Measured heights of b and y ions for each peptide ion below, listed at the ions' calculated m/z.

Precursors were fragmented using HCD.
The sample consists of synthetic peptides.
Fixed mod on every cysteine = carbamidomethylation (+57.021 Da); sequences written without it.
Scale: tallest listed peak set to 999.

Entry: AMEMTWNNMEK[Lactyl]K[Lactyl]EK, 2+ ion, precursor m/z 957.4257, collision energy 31
147.113,363 "y1"
203.085,973 "b2"
276.155,156 "y2"
332.127,999 "b3"
463.168,122 "b4"
476.271,510 "y3"
564.216,172 "b5"
675.822,27 "y9²⁺"
676.388,520 "y4"
750.295,31 "b6"
805.430,392 "y5"
864.338,22 "b7"
936.471,370 "y6"
1050.514,349 "y7"
1164.557,660 "y8"
1350.636,619 "y9"
1451.683,319 "y10"
1582.724,56 "y11"
1711.767,13 "y12"

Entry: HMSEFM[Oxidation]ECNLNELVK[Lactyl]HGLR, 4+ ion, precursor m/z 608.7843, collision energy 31
175.119,319 "y1"
228.138,207 "y5³⁺"
241.645,118 "y4²⁺"
261.161,20 "y6³⁺"
269.107,259 "b2"
288.203,55 "y2"
316.628,33 "b5²⁺"
341.703,88 "y5²⁺"
345.224,304 "y3"
390.146,161 "b6²⁺"
391.238,45 "y6²⁺"
417.579,17 "y10³⁺"
447.780,56 "y7²⁺"
454.667,70 "b7²⁺"
482.283,618 "y4"
485.181,447 "b4"
512.301,107 "y8²⁺"
569.322,391 "y9²⁺"
625.864,271 "y10²⁺"
632.250,999 "b5"
682.399,407 "y5"
682.886,196 "y11²⁺"
762.901,16 "y12²⁺"
779.285,194 "b6"
781.468,464 "y6"
894.552,248 "y7"
908.328,105 "b7"
1023.595,75 "y8"
1038.996,28 "y16²⁺"
1137.637,144 "y9"
1250.722,13 "y10"
1364.765,12 "y11"

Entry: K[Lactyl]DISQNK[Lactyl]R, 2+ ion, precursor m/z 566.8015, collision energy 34
175.119,377 "y1"
316.150,647 "b2"
375.235,92 "y2"
409.230,15 "y6²⁺"
429.234,218 "b3"
466.743,19 "y7²⁺"
489.278,169 "y3"
516.266,12 "b4"
617.337,237 "y4"
644.325,54 "b5"
704.369,999 "y5"
817.453,720 "y6"
932.480,644 "y7"

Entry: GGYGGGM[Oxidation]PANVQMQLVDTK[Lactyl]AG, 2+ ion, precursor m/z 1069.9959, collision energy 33
278.114,214 "b3"
347.193,999 "y3"
448.240,281 "y4"
596.213,804 "b7"
764.303,437 "b9"
878.346,258 "b10"
977.415,913 "b11"
1041.485,233 "y20²⁺"
1105.473,369 "b12"
1236.514,184 "b13"
1364.572,192 "b14"

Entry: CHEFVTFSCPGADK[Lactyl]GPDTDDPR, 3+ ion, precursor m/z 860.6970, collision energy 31
175.119,205 "y1"
272.172,999 "y2"
287.608,18 "b4²⁺"
302.140,459 "y5²⁺"
387.666,561 "b6²⁺"
536.749,15 "y9²⁺"
603.273,48 "y5"
633.258,11 "b10²⁺"
706.818,111 "y13²⁺"
786.833,4 "y14²⁺"
815.353,99 "y7"
872.374,168 "y8"
1072.491,120 "y9"
1097.446,8 "b19²⁺"
1168.455,2 "b9"
1187.517,45 "y10"
1258.555,4 "y11"
1265.508,21 "b10"
1315.576,42 "y12"
1412.629,21 "y13"

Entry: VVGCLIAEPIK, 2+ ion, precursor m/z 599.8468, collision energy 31
147.113,246 "y1"
199.144,445 "b2"
256.166,56 "b3"
260.197,30 "y2"
357.250,462 "y3"
472.268,39 "y8²⁺"
486.292,119 "y4"
529.280,42 "b5"
557.329,419 "y5"
642.364,35 "b6"
670.413,242 "y6"
783.497,212 "y7"
842.444,25 "b8"
943.528,60 "y8"
1000.550,999 "y9"
1099.618,172 "y10"

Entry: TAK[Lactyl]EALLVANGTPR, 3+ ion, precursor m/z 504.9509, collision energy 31
136.589,13 "y2²⁺"
173.092,72 "b2"
175.119,237 "y1"
272.172,283 "y2"
272.646,58 "y5²⁺"
308.164,9 "y6²⁺"
357.698,3 "y7²⁺"
373.219,170 "y3"
400.232,120 "b7²⁺"
414.240,12 "y8²⁺"
430.241,311 "y4"
502.251,83 "b4"
544.284,999 "y5"
573.288,393 "b5"
615.321,959 "y6"
686.372,536 "b6"
714.389,324 "y7"
799.456,398 "b7"
827.473,85 "y8"
898.524,9 "b8"
1011.595,34 "y10"

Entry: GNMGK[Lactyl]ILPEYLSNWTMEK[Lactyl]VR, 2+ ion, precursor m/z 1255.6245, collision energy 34
172.072,51 "b2"
175.119,262 "y1"
274.187,55 "y2"
360.134,80 "b4"
474.303,95 "y3"
560.250,93 "b5"
673.334,103 "b6"
786.418,62 "b7"
835.434,55 "y6"
1222.589,220 "y9"
1335.673,123 "y10"
1498.736,139 "y11"
1724.831,999 "y13"
1837.915,237 "y14"
1950.999,101 "y15"

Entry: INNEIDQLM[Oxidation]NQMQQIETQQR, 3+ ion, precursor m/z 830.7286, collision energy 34
175.119,999 "y1"
228.134,352 "b2"
303.178,253 "y2"
342.177,215 "b3"
431.236,308 "y3"
471.220,394 "b4"
532.284,453 "y4"
661.326,765 "y5"
774.410,475 "y6"
902.469,429 "y7"
1030.528,455 "y8"

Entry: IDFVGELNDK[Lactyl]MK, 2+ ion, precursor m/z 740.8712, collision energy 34
147.113,81 "y1"
229.118,358 "b2"
278.153,50 "y2"
376.187,279 "b3"
478.269,133 "y3"
553.282,42 "y9²⁺"
593.296,106 "y4"
661.319,21 "b6"
707.339,158 "y5"
820.423,204 "y6"
949.466,89 "y7"
1006.487,999 "y8"
1105.556,222 "y9"
1252.624,77 "y10"
1367.651,81 "y11"

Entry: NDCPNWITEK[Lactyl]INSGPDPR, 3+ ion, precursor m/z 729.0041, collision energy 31
175.119,91 "y1"
230.077,42 "b2"
242.629,3 "y4²⁺"
272.172,999 "y2"
314.656,3 "y6²⁺"
371.678,1 "y7²⁺"
387.199,20 "y3"
428.220,15 "y8²⁺"
484.251,74 "y4"
528.278,1 "y9²⁺"
541.273,117 "y5"
628.305,87 "y6"
643.323,48 "y11²⁺"
699.865,13 "y12²⁺"
742.348,212 "y7"
822.870,7 "b13²⁺"
849.926,3 "y14²⁺"
855.432,51 "y8"
898.452,2 "y15²⁺"
899.907,7 "b15²⁺"
1055.548,18 "y9"
1184.591,34 "y10"
1285.638,34 "y11"
1398.722,6 "y12"